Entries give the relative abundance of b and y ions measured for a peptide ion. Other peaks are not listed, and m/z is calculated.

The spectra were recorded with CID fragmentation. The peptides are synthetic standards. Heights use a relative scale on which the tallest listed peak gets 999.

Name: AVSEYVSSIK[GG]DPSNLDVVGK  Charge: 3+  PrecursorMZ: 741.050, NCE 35
258.145 20 b_3+
303.203 40 y_3+
315.695 10 y_6++
387.187 50 b_4+
402.271 40 y_4+
464.759 390 y_9++
517.298 80 y_5+
522.272 350 y_10++
550.251 120 b_5+
589.806 100 b_10++
630.382 70 y_6+
643.341 539 y_11++
647.320 170 b_11++
649.319 220 b_6+
695.846 20 b_12++
699.883 220 y_12++
744.425 30 y_7+
786.915 579 y_14++
796.384 20 b_14++
823.383 50 b_8+
831.457 100 y_8+
836.449 689 y_15++
852.926 60 b_15++
910.439 40 b_16++
917.981 270 y_16++
928.510 390 y_9+
936.467 80 b_9+
959.973 60 b_17++
982.502 100 y_17++
1009.507 50 b_18++
1026.018 999 y_18++
1038.018 10 b_19++
1043.537 400 y_10+
1178.605 80 b_10+
1285.675 20 y_11+
1293.632 80 b_11+

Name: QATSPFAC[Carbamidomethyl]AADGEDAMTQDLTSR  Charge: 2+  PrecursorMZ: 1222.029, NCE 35
363.199 76 y_3+
476.283 261 y_4+
591.310 271 y_5+
632.304 43 b_6+
633.785 54 y_11++
703.341 98 b_7+
719.368 261 y_6+
755.328 54 y_14++
790.846 43 y_15++
820.416 912 y_7+
863.372 98 b_8+
870.862 33 y_16++
906.380 65 y_17++
934.409 76 b_9+
951.456 413 y_8+
979.915 54 y_18++
1005.446 87 b_10+
1022.494 630 y_9+
1028.441 890 y_19++
1120.473 337 b_11+
1122.481 358 y_21++
1137.521 565 y_10+
1157.999 174 y_22++
1177.494 130 b_12+
1266.563 130 y_11+
1306.537 130 b_13+
1323.584 999 y_12+
1421.564 206 b_14+
1438.611 619 y_13+
1492.601 109 b_15+
1509.649 348 y_14+
1580.686 326 y_15+
1623.641 54 b_16+
1724.689 163 b_17+
1740.716 195 y_16+
1811.753 119 y_17+
1958.822 22 y_18+

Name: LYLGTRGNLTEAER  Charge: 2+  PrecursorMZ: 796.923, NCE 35
277.155 141 b_2+
304.162 42 y_2+
375.199 619 y_3+
390.239 14 b_3+
504.241 113 y_4+
523.273 42 y_9++
545.306 14 b_10++
548.308 42 b_5+
602.307 56 y_11++
605.289 225 y_5+
609.828 14 b_11++
645.346 42 b_12++
658.849 155 y_12++
704.409 352 b_6+
718.373 169 y_6+
740.381 56 y_13++
761.430 84 b_7+
832.416 127 y_7+
875.473 155 b_8+
889.437 999 y_8+
988.557 197 b_9+
1045.538 84 y_9+
1089.605 197 b_10+
1203.608 28 y_11+
1218.648 943 b_11+
1289.685 267 b_12+
1418.727 886 b_13+

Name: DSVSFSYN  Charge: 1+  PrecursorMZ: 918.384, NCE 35
296.124 40 y_2+
383.156 53 y_3+
389.167 13 b_4+
530.225 200 y_4+
536.235 107 b_5+
617.257 400 y_5+
623.267 306 b_6+
716.325 146 y_6+
786.330 999 b_7+
803.357 146 y_7+

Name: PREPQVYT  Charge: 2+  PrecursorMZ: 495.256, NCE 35
254.161 30 b_2+
283.129 250 y_2+
304.661 30 b_5++
354.195 160 b_6++
382.197 20 y_3+
383.204 40 b_3+
435.727 999 b_7++
480.257 10 b_4+
607.309 20 y_5+
608.315 140 b_5+
707.383 609 b_6+
736.351 20 y_6+
870.447 120 b_7+

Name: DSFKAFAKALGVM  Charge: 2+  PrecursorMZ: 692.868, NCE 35
249.127 30 y_2+
306.148 20 y_3+
348.671 10 b_6++
350.135 40 b_3+
384.190 40 b_7++
418.739 120 y_8++
419.232 70 y_4+
448.237 20 b_8++
478.230 150 b_4+
483.756 40 b_9++
490.269 80 y_5+
518.305 180 y_10++
540.298 609 b_10++
549.267 350 b_5+
568.809 70 b_11++
591.839 140 y_11++
618.364 999 y_6+
635.355 649 y_12++
696.335 130 b_6+
767.372 410 b_7+
836.470 579 y_8+
895.467 270 b_8+
907.507 819 y_9+
966.504 170 b_9+
1035.602 100 y_10+
1079.588 250 b_10+
1136.610 90 b_11+
1235.678 60 b_12+

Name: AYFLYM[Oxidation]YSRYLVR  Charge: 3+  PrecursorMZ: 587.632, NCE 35
235.108 70 b_2+
274.187 10 y_2+
353.722 10 y_5++
382.176 60 b_3+
397.238 10 y_6++
478.769 20 y_7++
495.260 50 b_4+
550.335 30 y_4+
552.287 60 y_8++
606.281 10 b_9++
633.819 190 y_9++
658.324 10 b_5+
690.361 260 y_10++
744.355 10 b_11++
763.895 999 y_11++
845.427 10 y_12++